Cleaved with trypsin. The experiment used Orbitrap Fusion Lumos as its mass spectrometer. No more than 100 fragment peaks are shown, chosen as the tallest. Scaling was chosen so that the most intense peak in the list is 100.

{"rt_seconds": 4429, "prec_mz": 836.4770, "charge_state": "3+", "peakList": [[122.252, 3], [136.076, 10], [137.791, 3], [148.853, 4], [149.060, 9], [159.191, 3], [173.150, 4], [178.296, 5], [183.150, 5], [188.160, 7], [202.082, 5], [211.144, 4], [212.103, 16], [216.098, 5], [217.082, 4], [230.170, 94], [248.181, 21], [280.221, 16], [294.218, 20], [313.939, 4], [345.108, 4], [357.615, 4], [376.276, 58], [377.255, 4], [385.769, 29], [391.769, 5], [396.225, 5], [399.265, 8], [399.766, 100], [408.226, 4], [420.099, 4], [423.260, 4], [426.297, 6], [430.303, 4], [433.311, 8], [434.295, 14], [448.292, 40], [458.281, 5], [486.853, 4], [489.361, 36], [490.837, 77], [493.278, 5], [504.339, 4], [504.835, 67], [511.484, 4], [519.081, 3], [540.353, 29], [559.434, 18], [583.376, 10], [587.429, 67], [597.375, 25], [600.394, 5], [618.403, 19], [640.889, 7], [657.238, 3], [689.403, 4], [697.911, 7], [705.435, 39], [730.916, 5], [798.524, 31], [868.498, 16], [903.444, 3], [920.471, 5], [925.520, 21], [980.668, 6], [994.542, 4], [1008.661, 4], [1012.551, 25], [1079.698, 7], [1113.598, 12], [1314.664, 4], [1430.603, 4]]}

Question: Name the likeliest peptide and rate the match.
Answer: (tmt)-K(tmt)PNPLANSNTSGYSELK(tmt)
ID confidence: confident
Competing matches: none

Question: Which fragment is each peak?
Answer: 136.076 imm. Y | 183.150 internal-PL-CO | 202.082 internal-NS | 211.144 internal-PL | 212.103 internal-PN | 216.098 internal-NT | 217.082 internal-SE | 230.170 tag ion | 294.218 b1^2 | 376.276 y1 | 396.225 internal-NPLA | 399.766 b3^2 | 448.292 b4^2 | 489.361 y2 | 493.278 internal-PNPLA | 504.835 b5^2 | 540.353 b6^2 | 559.434 a1 | 587.429 b1 | 597.375 b7^2 | 600.394 y3-H2O | 618.403 y3 | 640.889 b8^2 | 689.403 b9-NH3^2 | 697.911 b9^2 | 705.435 y4 | 798.524 b3 | 868.498 y5 | 925.520 y6 | 980.668 a5 | 994.542 y7-H2O | 1008.661 b5 | 1012.551 y7 | 1079.698 b6 | 1113.598 y8 | 1314.664 y10

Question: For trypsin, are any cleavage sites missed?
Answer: Missed sites: 0.

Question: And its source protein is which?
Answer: E3 ubiquitin-protein ligase TRIP12 (Trip12, G5E870), residues 832 to 848.

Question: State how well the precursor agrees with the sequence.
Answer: The calculated value is m/z 836.4739, and the resulting error is +3.7 ppm.

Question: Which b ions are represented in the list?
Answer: b1, b3, b4, b5, b6, b7, b8 and b9.